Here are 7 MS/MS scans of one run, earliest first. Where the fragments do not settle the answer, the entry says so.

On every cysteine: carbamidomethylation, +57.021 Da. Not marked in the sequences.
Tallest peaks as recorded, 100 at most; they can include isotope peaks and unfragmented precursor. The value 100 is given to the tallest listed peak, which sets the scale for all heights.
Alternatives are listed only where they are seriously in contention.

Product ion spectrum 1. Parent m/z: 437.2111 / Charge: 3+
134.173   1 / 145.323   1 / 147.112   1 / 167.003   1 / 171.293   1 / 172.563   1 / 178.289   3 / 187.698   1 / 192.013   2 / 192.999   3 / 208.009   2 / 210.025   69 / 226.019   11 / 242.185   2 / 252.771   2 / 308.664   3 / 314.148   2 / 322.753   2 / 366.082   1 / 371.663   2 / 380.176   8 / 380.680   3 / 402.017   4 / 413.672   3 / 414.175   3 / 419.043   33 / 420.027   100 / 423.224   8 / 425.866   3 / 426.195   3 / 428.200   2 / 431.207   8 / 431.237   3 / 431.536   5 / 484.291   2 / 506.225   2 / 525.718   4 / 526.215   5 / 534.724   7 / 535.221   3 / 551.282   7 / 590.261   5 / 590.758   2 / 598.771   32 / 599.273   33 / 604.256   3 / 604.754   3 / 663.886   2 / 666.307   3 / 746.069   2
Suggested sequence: IKQNCDQFEK (near certain)
Share of listed intensity explained: 35%
Peak identities: y1 (147.112), y3 (423.224), y4 (551.282), y5 (666.307), y6^2 (413.672), y8^2 (534.724), y9^2 (598.771), b2 (242.185), b4 (484.291), b6^2 (380.176), y8-H2O^2 (525.718), y8-NH3^2 (526.215), y9-NH3^2 (590.261), b5-NH3^2 (314.148), b6-NH3^2 (371.663), p-H2O^3 (431.207), b6^2 13C (380.680), y6^2 13C (414.175), y8^2 13C (535.221), y9-NH3^2 13C (590.758), y9^2 13C (599.273)

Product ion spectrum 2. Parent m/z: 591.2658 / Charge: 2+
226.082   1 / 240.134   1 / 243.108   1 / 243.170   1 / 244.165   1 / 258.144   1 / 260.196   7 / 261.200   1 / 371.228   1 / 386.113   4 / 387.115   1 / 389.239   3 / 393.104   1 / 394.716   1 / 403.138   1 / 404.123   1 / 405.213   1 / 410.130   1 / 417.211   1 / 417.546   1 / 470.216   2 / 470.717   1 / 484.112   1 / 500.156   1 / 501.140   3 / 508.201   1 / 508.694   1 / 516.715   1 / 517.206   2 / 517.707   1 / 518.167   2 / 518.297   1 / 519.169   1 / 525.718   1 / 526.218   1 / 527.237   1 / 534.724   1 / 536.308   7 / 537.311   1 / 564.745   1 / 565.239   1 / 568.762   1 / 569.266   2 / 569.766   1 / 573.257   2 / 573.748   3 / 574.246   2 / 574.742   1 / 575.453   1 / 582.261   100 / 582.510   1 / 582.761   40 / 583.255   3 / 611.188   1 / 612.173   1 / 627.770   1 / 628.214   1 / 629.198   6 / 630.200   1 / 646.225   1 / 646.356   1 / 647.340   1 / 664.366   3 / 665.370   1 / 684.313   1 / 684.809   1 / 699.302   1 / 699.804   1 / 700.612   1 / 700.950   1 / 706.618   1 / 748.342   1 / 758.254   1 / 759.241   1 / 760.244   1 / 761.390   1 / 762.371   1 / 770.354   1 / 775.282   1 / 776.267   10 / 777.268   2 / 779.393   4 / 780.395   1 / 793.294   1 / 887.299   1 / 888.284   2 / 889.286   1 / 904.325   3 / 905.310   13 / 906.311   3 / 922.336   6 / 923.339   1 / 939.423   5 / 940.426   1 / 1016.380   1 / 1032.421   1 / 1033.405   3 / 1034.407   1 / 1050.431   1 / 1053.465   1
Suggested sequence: QNCDQFEKL (near certain)
Share of listed intensity explained: 88%
Peak identities: y2 (260.196), y3 (389.239), y4 (536.308), y5 (664.366), y6 (779.393), y7 (939.423), y7^2 (470.216), y8 (1053.465), y8^2 (527.237), b2 (243.108), b3 (403.138), b4 (518.167), b5 (646.225), b6 (793.294), b7 (922.336), b8 (1050.431), b8^2 (525.718), y2-NH3 (243.170), y3-H2O (371.228), y4-H2O (518.297), y5-H2O (646.356), y5-NH3 (647.340), y6-H2O (761.390), y6-NH3 (762.371), b2-NH3 (226.082), b3-NH3 (386.113), b4-H2O (500.156), b4-NH3 (501.140), b5-H2O (628.214), b5-NH3 (629.198), b6-H2O (775.282), b6-NH3 (776.267), b7-H2O (904.325), b7-NH3 (905.310), b8-H2O (1032.421), b8-NH3 (1033.405), b8-H2O^2 (516.715), b8-NH3^2 (517.206), p-H2O^2 (582.261), int EK-H2O (240.134), int EK (258.144), int CDQ (404.123), int FEK (405.213), y2 13C (261.200), b3-NH3 13C (387.115), y7^2 13C (470.717), b8-NH3^2 13C (517.707), b4 13C (519.169), b8^2 13C (526.218), y4 13C (537.311), p-H2O^2 13C (582.761), b5-NH3 13C (630.200), y5 13C (665.370), b6-NH3 13C (777.268), y6 13C (780.395), b7-NH3 13C (906.311), b7 13C (923.339), y7 13C (940.426), b8-NH3 13C (1034.407)

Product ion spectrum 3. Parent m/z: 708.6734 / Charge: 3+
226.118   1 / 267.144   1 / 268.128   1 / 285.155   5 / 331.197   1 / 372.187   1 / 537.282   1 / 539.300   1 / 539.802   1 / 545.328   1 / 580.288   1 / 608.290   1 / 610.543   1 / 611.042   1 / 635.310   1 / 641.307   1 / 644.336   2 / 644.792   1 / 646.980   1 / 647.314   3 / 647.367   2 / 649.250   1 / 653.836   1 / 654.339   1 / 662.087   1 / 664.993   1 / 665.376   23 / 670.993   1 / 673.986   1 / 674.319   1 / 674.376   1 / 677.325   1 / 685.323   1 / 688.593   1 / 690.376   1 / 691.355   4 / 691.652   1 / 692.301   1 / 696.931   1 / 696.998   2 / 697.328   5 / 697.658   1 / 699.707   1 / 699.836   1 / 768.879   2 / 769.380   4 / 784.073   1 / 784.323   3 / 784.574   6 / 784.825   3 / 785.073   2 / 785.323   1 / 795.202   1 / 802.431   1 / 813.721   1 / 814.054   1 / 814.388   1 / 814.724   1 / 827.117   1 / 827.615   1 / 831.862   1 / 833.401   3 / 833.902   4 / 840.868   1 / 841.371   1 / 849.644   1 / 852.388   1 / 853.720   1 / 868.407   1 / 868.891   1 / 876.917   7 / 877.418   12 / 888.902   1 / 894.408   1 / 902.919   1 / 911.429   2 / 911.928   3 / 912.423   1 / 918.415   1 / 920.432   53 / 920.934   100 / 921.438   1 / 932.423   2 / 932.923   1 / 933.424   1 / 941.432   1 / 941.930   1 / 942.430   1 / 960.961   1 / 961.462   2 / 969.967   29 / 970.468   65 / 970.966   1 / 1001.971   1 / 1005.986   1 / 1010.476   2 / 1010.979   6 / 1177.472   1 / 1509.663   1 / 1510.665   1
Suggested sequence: NAVSSEETNDFKQETLPSK (very likely)
Share of listed intensity explained: 75%
Peak identities: y3 (331.197), y5 (545.328), y6 (674.376), y7 (802.431), y9^2 (539.300), y11^2 (653.836), y13^2 (768.879), y14^2 (833.401), y15^2 (876.917), y16^2 (920.432), y17^2 (969.967), y17^3 (646.980), b3 (285.155), b4 (372.187), b15^2 (840.868), y15-NH3^2 (868.407), y16-H2O^2 (911.429), y16-NH3^2 (911.928), y17-H2O^2 (960.961), y17-NH3^2 (961.462), b3-H2O (267.144), b3-NH3 (268.128), b11-NH3 (1177.472), b15-H2O^2 (831.862), b16-NH3^2 (888.902), y9^2 13C (539.802), y11^2 13C (654.339), y13^2 13C (769.380), y14^2 13C (833.902), b15^2 13C (841.371), y15^2 13C (877.418), y16-NH3^2 13C (912.423), y16^2 13C (920.934), y16^2 13C2 (921.438), y17^2 13C (970.468), y17^2 13C2 (970.966)

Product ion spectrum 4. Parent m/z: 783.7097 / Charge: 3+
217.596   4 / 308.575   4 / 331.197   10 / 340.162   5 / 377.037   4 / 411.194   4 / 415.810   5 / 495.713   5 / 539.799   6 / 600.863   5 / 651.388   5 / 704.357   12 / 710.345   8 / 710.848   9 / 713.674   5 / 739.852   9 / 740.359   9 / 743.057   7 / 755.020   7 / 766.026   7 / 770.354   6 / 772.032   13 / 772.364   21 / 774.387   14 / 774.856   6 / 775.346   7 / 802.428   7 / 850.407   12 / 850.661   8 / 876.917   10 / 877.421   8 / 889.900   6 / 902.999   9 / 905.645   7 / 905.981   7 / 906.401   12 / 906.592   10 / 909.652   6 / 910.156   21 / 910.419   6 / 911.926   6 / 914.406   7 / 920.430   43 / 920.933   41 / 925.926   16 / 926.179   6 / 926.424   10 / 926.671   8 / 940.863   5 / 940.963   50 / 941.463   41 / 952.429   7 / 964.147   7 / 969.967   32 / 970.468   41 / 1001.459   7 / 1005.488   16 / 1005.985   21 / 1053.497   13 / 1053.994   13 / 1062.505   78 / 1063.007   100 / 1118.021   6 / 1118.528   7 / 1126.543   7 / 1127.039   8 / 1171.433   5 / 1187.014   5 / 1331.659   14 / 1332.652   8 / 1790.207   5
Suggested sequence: PQNAVSSEETNDFKQETLPSK (very likely)
Share of listed intensity explained: 52%
Peak identities: y3 (331.197), y7 (802.428), y12^2 (704.357), y15^2 (876.917), y16^2 (920.430), y17^2 (969.967), y18^2 (1005.488), y19^2 (1062.505), y20^2 (1126.543), b3 (340.162), b4 (411.194), y16-NH3^2 (911.926), y19-H2O^2 (1053.497), y20-NH3^2 (1118.021), b18-NH3^2 (1001.459), y15^2 13C (877.421), y16^2 13C (920.933), y17^2 13C (970.468), y18^2 13C (1005.985), y19-H2O^2 13C (1053.994), y19^2 13C (1063.007), y20-NH3^2 13C (1118.528), y20^2 13C (1127.039)

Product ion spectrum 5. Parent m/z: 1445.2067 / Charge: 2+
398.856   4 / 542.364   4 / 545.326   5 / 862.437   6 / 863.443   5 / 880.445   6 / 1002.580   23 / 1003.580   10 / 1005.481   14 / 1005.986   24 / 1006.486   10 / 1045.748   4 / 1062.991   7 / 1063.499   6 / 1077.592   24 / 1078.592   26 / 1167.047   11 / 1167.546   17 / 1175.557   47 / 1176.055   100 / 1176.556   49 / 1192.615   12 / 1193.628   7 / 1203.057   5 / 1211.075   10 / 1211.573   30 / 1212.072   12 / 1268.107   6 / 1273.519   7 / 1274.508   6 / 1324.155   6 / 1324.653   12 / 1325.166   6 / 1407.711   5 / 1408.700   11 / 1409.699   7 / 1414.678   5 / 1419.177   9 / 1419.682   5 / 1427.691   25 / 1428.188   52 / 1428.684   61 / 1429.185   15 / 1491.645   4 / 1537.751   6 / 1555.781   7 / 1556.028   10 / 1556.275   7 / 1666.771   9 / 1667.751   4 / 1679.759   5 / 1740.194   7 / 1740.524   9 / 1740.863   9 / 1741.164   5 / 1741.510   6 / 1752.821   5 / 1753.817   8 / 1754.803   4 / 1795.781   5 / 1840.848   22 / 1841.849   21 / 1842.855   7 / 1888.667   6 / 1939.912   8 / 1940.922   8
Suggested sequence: QNLLAPQNAVSSEETN[Deamidated]DFKQETLPSK (very likely)
Share of listed intensity explained: 56%
Peak identities: y5 (545.326), y9 (1077.592), y10 (1192.615), y12 (1408.700), y13 (1537.751), y14 (1666.771), y15 (1753.817), y16 (1840.848), y17 (1939.912), y18^2 (1005.986), y19^2 (1062.991), y21^2 (1175.557), y22^2 (1211.075), y24^2 (1324.155), y21-NH3^2 (1167.047), b8-NH3 (862.437), b16-H2O (1679.759), b17-NH3 (1795.781), b8-NH3 13C (863.443), y18^2 13C (1006.486), y19^2 13C (1063.499), y9 13C (1078.592), y21-NH3^2 13C (1167.546), y21^2 13C (1176.055), y21^2 13C2 (1176.556), y10 13C (1193.628), y24^2 13C (1324.653), y12 13C (1409.699), y16 13C (1841.849), y16 13C2 (1842.855), y17 13C (1940.922)

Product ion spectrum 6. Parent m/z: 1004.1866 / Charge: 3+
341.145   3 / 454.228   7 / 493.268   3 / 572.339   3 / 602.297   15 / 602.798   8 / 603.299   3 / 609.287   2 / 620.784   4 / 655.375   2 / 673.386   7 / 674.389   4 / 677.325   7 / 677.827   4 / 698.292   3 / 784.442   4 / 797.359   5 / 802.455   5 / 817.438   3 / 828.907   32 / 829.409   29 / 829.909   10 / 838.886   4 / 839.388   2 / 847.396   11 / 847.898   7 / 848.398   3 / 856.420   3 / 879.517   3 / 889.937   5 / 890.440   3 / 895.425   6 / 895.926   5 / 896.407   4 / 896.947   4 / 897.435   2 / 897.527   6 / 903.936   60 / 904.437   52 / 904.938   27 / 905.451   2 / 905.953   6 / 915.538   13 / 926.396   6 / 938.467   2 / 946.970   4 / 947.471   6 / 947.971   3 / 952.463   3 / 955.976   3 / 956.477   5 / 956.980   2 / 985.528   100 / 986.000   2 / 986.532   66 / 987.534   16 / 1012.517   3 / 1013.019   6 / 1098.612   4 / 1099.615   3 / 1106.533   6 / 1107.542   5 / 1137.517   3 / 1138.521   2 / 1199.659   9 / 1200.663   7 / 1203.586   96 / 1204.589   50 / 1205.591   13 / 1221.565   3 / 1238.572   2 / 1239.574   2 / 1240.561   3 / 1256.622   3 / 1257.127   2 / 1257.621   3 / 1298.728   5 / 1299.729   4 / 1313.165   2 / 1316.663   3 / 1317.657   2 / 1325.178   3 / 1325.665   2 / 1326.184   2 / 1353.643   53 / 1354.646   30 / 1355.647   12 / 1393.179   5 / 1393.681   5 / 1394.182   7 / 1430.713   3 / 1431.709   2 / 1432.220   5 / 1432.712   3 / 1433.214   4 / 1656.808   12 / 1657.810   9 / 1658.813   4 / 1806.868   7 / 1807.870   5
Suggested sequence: KVSGSLTPTNYGYN[Deamidated]DIVTIPAGATNIDVK at M+1 (toss-up); KVSGSLTPTN[Deamidated]YGYNDIVTIPAGATNIDVK at M+1 (long shot)
Peak identities under the best match: y8 (817.438), y11 (1098.612), y12 (1199.659), y13 (1298.728), b6 (572.339), b7 (673.386), b10 (985.528), b10^2 (493.268), b16^2 (856.420), b17^2 (905.953), b18^2 (956.477), b19^2 (1013.019), b26^2 (1325.178), b28^2 (1432.220), b7-H2O (655.375), b16-H2O^2 (847.396), b17-H2O^2 (896.947), b17-NH3^2 (897.435), b18-H2O^2 (947.471), b26-NH3^2 (1316.663), b7 13C (674.389), b16-H2O^2 13C (847.898), b16-H2O^2 13C2 (848.398), b18-H2O^2 13C (947.971), b18^2 13C (956.980), b10 13C (986.532), b10 13C2 (987.534), y11 13C (1099.615), y12 13C (1200.663), y13 13C (1299.729), b28^2 13C (1432.712), b28^2 13C2 (1433.214)

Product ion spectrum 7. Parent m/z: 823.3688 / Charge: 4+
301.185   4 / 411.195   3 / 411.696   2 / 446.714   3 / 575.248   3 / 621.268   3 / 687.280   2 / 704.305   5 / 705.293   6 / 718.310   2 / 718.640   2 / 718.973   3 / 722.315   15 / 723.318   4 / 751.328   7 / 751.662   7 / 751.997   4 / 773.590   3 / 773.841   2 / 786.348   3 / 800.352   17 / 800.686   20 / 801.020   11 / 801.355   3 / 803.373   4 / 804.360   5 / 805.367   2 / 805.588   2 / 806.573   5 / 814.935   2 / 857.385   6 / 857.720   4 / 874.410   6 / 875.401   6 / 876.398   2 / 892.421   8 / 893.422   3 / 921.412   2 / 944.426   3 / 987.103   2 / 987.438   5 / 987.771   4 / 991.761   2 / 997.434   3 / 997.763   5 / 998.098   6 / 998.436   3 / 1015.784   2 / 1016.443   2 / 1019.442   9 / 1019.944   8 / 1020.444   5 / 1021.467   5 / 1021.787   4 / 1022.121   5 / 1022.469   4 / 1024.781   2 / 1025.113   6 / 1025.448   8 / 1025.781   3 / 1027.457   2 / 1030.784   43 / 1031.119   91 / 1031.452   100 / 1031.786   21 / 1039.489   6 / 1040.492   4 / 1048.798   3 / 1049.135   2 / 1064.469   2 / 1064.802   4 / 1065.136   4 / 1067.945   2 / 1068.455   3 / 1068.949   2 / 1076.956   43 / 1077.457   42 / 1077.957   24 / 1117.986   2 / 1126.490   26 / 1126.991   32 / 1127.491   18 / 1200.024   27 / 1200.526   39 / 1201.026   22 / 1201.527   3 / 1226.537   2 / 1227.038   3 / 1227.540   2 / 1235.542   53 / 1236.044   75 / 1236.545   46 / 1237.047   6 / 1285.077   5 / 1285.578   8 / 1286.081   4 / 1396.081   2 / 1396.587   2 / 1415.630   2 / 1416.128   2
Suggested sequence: TVMENFVAFVDKCCAADD[Dehydrated]KEACFAVEGPK (long shot); TVMENFVAFVDKCCAAD[Dehydrated]DKEACFAVEGPK (long shot); TVMENFVAFVDKCCAADDKE[Dehydrated]ACFAVEGPK (long shot); TVMENFVAFVD[Dehydrated]KCCAADDKEACFAVEGPK (long shot)
Too few site-determining ions to place the modification firmly.
Peak identities under the best match: y3 (301.185), y18^2 (1019.442), y19^2 (1076.956), y19^3 (718.310), y20^2 (1126.490), y20^3 (751.328), y21^2 (1200.024), y21^3 (800.352), y22^2 (1235.542), y23^2 (1285.077), y25^2 (1415.630), y26^3 (987.103), y27^3 (1030.784), b5 (575.248), b6 (722.315), b8 (892.421), b9 (1039.489), b26^3 (997.434), y19-H2O^2 (1067.945), y20-NH3^2 (1117.986), y22-H2O^2 (1226.537), b6-H2O (704.305), b6-NH3 (705.293), b7-H2O (803.373), b7-NH3 (804.360), b8-H2O (874.410), b8-NH3 (875.401), y19^3 13C (718.640), y19^3 13C2 (718.973), b6 13C (723.318), y20^3 13C (751.662), y20^3 13C2 (751.997), y21^3 13C (800.686), y21^3 13C2 (801.020), y21^3 13C3 (801.355), b7-NH3 13C (805.367), b8-NH3 13C (876.398), b8 13C (893.422), y26^3 13C (987.438), y26^3 13C2 (987.771), b26^3 13C (997.763), b26^3 13C2 (998.098), b26^3 13C3 (998.436), y18^2 13C (1019.944), y18^2 13C2 (1020.444), y27^3 13C (1031.119), y27^3 13C2 (1031.452), y27^3 13C3 (1031.786), b9 13C (1040.492), y19-H2O^2 13C (1068.455), y19-H2O^2 13C2 (1068.949), y19^2 13C (1077.457), y19^2 13C2 (1077.957), y20^2 13C (1126.991), y20^2 13C2 (1127.491), y21^2 13C (1200.526), y21^2 13C2 (1201.026), y21^2 13C3 (1201.527), y22-H2O^2 13C (1227.038), y22-H2O^2 13C2 (1227.540), y22^2 13C (1236.044), y22^2 13C2 (1236.545), y22^2 13C3 (1237.047), y23^2 13C (1285.578), y23^2 13C2 (1286.081), y25^2 13C (1416.128)

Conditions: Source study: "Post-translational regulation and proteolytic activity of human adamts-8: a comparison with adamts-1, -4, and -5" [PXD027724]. The sample was obtained from Homo sapiens. Sample conditions: material: recombinant osteopontin in vitro digest; treatment: ADAMTS8 digestion. Enzyme used for proteolysis: trypsin. Acquisition: CID on Orbitrap Fusion Lumos.